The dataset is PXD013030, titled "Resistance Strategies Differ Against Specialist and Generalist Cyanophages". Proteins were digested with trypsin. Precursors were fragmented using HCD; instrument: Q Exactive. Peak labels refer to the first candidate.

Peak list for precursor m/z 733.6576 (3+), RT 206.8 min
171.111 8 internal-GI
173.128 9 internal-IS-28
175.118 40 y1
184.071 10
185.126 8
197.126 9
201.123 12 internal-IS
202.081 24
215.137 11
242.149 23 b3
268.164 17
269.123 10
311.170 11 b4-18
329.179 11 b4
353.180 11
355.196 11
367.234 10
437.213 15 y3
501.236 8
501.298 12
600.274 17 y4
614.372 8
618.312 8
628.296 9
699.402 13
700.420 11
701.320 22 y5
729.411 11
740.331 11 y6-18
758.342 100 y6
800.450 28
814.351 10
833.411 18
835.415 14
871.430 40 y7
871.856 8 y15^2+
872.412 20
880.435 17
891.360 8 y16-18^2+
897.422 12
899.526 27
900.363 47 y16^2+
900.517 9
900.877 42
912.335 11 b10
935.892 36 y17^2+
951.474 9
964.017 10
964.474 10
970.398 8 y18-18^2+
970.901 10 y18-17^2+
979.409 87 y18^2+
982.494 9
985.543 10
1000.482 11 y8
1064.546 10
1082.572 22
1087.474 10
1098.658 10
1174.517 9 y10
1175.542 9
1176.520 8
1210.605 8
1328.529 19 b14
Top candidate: AGISAGDC(cam)ASLSSEIGTYFDR with a sodium ion in place of a proton (+21.982 Da); the site is not settled - 0.90